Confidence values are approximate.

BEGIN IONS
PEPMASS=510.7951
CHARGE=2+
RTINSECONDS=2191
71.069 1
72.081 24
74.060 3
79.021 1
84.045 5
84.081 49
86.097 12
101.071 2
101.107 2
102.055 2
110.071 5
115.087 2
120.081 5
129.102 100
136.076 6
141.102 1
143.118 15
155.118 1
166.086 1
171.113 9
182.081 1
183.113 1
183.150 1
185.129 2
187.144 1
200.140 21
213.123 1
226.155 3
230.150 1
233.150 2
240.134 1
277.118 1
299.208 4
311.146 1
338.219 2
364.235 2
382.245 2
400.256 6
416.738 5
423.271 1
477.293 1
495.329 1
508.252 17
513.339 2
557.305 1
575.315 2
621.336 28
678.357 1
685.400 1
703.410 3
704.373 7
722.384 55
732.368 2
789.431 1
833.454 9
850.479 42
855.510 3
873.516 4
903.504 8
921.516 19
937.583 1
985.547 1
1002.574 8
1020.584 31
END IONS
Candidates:
1. VAKTLGREF, probability 99%
Modifications: none
Elemental formula: C46H77N13O13
Theoretical neutral mass: 1019.5764 Da
Precursor error: -0.7 ppm
Intensity explained: 70%
Bond coverage: 6 of 8
Protein: Lon protease homolog 2, peroxisomal (LONP2, Q86WA8)
Protein positions: 388-396
Precursor neutral mass: 1019.576 Da
What each peak is:
722.384 y6
84.081 immonium K-17
850.479 y7
1020.584 precursor
621.336 y5
72.081 immonium V
200.140 AK internal
921.516 y8
508.252 y4
143.118 a2
86.097 immonium L/I
171.113 b2
833.454 y7-17
903.504 y8-18
704.373 y6-18
400.256 b4
120.081 immonium F
416.738 y7-18^2+
84.045 immonium E-18
299.208 b3
74.060 immonium T
855.510 b8
102.055 immonium E
101.107 immonium K
382.245 b4-18
513.339 b5
230.150 KT internal
166.086 y1
495.329 b5-18
277.118 y2-18

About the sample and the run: The study's record names Homo sapiens and Human immunodeficiency virus 1. The sample: strain: CD4.221-C*12:02; material: B lymphoblastoid cells; treatment: HIV-1 NL4-3 PolV472A infection; genotype: virus Pol V472A mutant; time: 3 days post infection; extract: HLA class I peptides (W6/32 immunoprecipitation); fraction: even fraction pool. Take into account that no protease digestion was applied to these peptides. The instrument used was Q Exactive HF.